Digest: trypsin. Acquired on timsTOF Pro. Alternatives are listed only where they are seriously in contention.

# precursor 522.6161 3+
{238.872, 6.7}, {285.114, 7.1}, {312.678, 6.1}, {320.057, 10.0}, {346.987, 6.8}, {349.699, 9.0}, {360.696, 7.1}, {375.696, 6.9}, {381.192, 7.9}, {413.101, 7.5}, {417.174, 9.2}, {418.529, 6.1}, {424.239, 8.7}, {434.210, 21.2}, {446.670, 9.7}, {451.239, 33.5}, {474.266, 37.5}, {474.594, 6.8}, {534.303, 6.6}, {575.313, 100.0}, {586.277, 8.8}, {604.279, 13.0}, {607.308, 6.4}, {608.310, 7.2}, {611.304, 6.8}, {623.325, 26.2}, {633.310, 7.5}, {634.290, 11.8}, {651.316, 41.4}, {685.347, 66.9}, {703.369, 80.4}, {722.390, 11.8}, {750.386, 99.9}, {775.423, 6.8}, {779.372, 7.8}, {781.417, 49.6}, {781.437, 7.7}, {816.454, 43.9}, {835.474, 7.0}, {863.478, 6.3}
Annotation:
474.266: y4
575.313: y5 +T
703.369: y6 +Q
816.454: y7 +L
451.239: b4
651.316: b6 +AE
750.386: b7 +V
375.696: b7++
863.478: b8 +L
434.210: b4-NH3
633.310: b6-H2O
634.290: b6-NH3
623.325: a6
722.390: a7
835.474: a8
Likeliest peptide: KANHAEVLQTGELR
Est. probability: 0.90
Formula: C66H112N22O22
Calculated mass: 1564.8322 Da
Precursor mass error: -3.6 ppm
Matched intensity: 64%
Cleavages seen: 6 of 13
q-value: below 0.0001
Measured neutral mass: 1564.826 Da
Stretches of unproven order: K1-H4, A5-E6, G11-R14